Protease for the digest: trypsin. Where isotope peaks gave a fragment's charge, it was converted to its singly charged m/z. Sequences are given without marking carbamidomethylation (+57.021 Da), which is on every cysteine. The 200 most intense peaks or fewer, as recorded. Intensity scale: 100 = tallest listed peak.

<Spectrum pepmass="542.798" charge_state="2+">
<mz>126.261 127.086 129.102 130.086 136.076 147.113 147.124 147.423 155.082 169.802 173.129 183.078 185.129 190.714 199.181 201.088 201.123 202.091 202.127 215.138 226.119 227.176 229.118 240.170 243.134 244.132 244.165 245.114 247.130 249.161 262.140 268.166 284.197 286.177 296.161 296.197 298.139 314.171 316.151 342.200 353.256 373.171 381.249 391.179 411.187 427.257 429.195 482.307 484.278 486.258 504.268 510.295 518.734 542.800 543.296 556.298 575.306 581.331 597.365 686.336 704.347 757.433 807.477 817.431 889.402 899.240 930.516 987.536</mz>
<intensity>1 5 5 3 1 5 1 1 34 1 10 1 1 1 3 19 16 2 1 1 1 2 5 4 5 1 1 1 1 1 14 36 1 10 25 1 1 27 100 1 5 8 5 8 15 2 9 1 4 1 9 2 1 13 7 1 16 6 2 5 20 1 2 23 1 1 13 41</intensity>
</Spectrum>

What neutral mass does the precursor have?
From (m/z − 1.00728) × 2 we get 1083.581 Da.

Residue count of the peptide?
Residues: 10.

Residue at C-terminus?
Lysine, i.e. K.

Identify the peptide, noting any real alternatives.
PGLLEALEDK
Confidence: very strong

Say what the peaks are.
127.086	a2+
129.102	y1-H2O+
130.086	y1-NH3+
147.113	y1+
155.082	b2+
183.078	internal-EA-H2O
185.129	internal-AL
199.181	internal-LL-CO
201.088	internal-EA
202.091	internal-EA isotope
215.138	internal-LE-CO
227.176	internal-LL
240.170	a3+
243.134	internal-LE
244.132	y2-H2O+
245.114	y2-NH3+
262.140	y2+
268.166	b3+
284.197	internal-GLL
296.161	internal-LEA-H2O
314.171	internal-LEA
353.256	a4+
373.171	y3-H2O+
381.249	b4+
391.179	y3+
427.257	internal-LLEA
486.258	y4-H2O+
504.268	y4+
510.295	b5+
542.800	p++
575.306	y5+
581.331	b6+
686.336	y6-H2O+
704.347	y6+
817.431	y7+
930.516	y8+
987.536	y9+

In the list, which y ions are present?
y1, y2, y3, y4, y5, y6, y7, y8 and y9.